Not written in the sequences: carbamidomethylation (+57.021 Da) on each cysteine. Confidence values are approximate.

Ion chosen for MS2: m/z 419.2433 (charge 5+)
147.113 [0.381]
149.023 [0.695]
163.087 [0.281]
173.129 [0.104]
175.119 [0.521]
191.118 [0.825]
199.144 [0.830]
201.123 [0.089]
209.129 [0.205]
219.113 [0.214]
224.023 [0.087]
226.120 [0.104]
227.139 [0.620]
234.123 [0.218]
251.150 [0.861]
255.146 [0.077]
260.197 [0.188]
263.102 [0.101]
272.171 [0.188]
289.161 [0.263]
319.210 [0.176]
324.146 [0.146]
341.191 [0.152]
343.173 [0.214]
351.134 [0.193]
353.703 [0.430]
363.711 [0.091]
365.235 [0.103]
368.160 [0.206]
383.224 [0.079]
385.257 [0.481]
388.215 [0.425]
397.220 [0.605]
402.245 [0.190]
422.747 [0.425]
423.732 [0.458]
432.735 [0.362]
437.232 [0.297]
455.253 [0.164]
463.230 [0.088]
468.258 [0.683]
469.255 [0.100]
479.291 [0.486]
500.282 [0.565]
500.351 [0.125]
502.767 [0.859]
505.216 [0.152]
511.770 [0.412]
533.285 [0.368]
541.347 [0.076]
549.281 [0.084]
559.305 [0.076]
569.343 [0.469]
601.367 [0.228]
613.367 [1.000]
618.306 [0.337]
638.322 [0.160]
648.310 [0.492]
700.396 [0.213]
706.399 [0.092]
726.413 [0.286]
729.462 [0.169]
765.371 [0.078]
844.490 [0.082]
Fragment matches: y1 147.11 | y2 260.20 | y5 601.37 | y6 729.46 | y6^2 365.24 | y7 844.49 | y7^2 422.75 | y8^2 479.29 | b3 343.17 | b5 569.34 | b6 706.40 | b6^2 353.70 | b7^2 397.22 | b8^2 432.74 | b9^2 468.26 | b10^2 511.77 | b13^3 455.25 | b3-H2O^2 163.09 | b7-H2O^2 388.22 | b8-H2O^2 423.73 | b10-H2O^2 502.77 | b11-H2O^2 559.31 | a5 541.35
Peptide call: RADLIHSAASLLDKNNLLK, confident, 99%
PTMs: none
Formula: C91H158N28O28
Precursor mass error: +0.0 ppm
Intensity explained: 39%
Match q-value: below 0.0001
Protein match: U5 small nuclear ribonucleoprotein 200 kDa helicase (NEMVEDRAFT_v1g158557, A7RH22)
Neutral mass: 2091.180 Da

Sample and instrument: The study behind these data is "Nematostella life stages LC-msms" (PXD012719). Origin (species): Nematostella vectensis. Proteins were proteolysed with trypsin. How were the spectra acquired? On Q Exactive, using HCD.